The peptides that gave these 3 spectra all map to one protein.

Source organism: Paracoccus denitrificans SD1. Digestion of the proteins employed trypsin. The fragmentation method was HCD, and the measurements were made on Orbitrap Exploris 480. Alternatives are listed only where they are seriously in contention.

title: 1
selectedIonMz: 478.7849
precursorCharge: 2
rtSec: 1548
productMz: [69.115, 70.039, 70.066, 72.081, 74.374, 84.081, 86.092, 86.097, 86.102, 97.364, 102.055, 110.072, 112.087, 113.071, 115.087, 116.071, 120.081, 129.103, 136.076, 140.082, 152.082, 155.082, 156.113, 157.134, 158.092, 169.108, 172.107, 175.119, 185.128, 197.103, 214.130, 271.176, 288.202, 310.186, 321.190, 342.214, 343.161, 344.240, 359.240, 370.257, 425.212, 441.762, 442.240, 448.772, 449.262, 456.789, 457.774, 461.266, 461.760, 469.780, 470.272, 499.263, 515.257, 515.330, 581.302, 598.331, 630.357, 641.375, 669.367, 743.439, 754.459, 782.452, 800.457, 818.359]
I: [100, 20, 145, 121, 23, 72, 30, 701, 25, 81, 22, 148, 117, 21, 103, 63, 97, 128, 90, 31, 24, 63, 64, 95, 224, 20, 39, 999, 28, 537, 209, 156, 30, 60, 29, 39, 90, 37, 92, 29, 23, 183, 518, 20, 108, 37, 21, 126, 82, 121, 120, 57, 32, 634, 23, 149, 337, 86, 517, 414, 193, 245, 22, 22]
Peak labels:
y1 +R 175.119
y2 +I 288.202
y3 +A 359.240
y5 +GV 515.330
y6 +D 630.357
y7 +L 743.439
b2 +GR 214.130
b4 +LD 442.240
b5 +G 499.263
b6 +V 598.331
b7 +A 669.367
b8 +I 782.452
y1-NH3 158.092
y2-NH3 271.176
y3-NH3 342.214
y8-NH3^2 441.762
b2-NH3 197.103
b3-NH3 310.186
b4-NH3 425.212
b6-NH3 581.302
a7 641.375
a8 754.459
precursor-H2O^2 469.780
precursor-NH3^2 470.272
internal-AI-CO 157.134
internal-AI 185.128
internal-DGVA 343.161
imm. V 72.081
imm. L/I 86.097
imm. R-NH3 112.087
Possible peptides:
1. GRLDGVAIR | 99%

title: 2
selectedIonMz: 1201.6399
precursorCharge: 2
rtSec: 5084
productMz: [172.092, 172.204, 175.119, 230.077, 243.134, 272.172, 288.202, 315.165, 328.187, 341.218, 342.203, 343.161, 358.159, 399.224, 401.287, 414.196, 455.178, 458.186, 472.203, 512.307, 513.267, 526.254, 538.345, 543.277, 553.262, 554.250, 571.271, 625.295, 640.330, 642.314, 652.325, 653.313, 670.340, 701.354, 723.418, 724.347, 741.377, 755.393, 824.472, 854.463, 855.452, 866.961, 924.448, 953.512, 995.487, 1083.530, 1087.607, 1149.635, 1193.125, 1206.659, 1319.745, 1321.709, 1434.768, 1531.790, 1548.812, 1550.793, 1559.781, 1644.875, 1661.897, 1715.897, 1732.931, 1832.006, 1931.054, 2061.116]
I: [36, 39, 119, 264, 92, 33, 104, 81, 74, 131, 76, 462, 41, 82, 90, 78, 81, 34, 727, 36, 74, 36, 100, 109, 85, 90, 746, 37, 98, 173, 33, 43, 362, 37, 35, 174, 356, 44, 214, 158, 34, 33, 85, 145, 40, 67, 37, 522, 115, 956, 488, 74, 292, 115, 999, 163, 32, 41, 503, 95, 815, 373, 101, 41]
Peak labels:
y1 +R 175.119
y2 +L 288.202
y3 +L 401.287
y4 +H 538.345
y7 +TNA 824.472
y8 +E 953.512
y10 +PV 1149.635
y11 +G 1206.659
y12 +L 1319.745
y13 +D 1434.768
y14 +N 1548.812
y15 +I 1661.897
y16 +A 1732.931
y17 +V 1832.006
y18 +V 1931.054
b2 +ND 230.077
b3 +I 343.161
b4 +E 472.203
b5 +V 571.271
b6 +V 670.340
b7 +A 741.377
b8 +I 854.463
b10 +ND 1083.530
y14-NH3 1531.790
y15-NH3 1644.875
y16-NH3 1715.897
b4-NH3 455.178
b5-H2O 553.262
b5-NH3 554.250
b6-H2O 652.325
b6-NH3 653.313
b7-NH3 724.347
a3 315.165
a5 543.277
precursor-NH3^2 1193.125
internal-IE 243.134
internal-EVV 328.187
internal-IEV 342.203
internal-DIE 358.159
internal-EVVA 399.224
internal-AIND 414.196
Possible peptides:
1. NDIEVVAINDLGPVETNAHLLR | 99%

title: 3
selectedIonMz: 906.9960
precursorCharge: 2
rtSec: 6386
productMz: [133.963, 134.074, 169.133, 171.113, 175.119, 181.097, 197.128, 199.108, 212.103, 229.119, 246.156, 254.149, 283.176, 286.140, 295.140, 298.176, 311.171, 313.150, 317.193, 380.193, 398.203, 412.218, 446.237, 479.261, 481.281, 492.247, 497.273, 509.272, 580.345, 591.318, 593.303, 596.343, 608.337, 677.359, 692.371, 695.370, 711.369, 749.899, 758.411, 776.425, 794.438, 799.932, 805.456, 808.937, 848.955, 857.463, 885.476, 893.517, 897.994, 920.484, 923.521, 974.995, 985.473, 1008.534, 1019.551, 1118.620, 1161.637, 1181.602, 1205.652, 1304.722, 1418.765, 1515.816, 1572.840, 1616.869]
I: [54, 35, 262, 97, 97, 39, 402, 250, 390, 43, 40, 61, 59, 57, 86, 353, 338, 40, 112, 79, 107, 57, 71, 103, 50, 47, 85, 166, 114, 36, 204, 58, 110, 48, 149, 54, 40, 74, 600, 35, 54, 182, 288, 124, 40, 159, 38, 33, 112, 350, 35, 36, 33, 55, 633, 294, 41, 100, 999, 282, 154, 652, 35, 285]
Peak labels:
y1 +R 175.119
y2 +A 246.156
y3 +A 317.193
y4 +E 446.237
y5 +F 593.303
y6 +V 692.371
y7 +L 805.456
y8 +D 920.484
y9 +V 1019.551
y10 +V 1118.620
y11 +S 1205.652
y12 +V 1304.722
y13 +N 1418.765
y14 +P 1515.816
y14^2 758.411
y15 +T 1616.869
y15^2 808.937
y16^2 +P 857.463
b2 +VP 197.128
b3 +T 298.176
b5 +PN 509.272
b6 +V 608.337
b7 +S 695.370
b8 +V 794.438
b10 +VD 1008.534
y14-NH3^2 749.899
y15-H2O^2 799.932
y16-NH3^2 848.955
b5-NH3 492.247
b6-NH3 591.318
b7-H2O 677.359
b8-H2O 776.425
a2 169.133
a6 580.345
precursor-H2O^2 897.994
internal-PT-CO 171.113
internal-PT-H2O 181.097
internal-PT 199.108
internal-PN 212.103
internal-DL 229.119
internal-TPN-H2O 295.140
internal-PNV 311.171
internal-TPN 313.150
internal-PNVS 398.203
internal-TPNV 412.218
internal-PNVSV 497.273
internal-PNVSVV 596.343
Possible peptides:
1. VPTPNVSVVDLVFEAAR | 99%

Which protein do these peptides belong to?
Glyceraldehyde-3-phosphate dehydrogenase (Pden_4465, A1BAI5).

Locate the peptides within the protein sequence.
NDIEVVAINDLGPVETNAHLLR (27-48), GRLDGVAIR (224-232), VPTPNVSVVDLVFEAAR (233-249).

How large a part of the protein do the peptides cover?
14% (48 of 333 residues).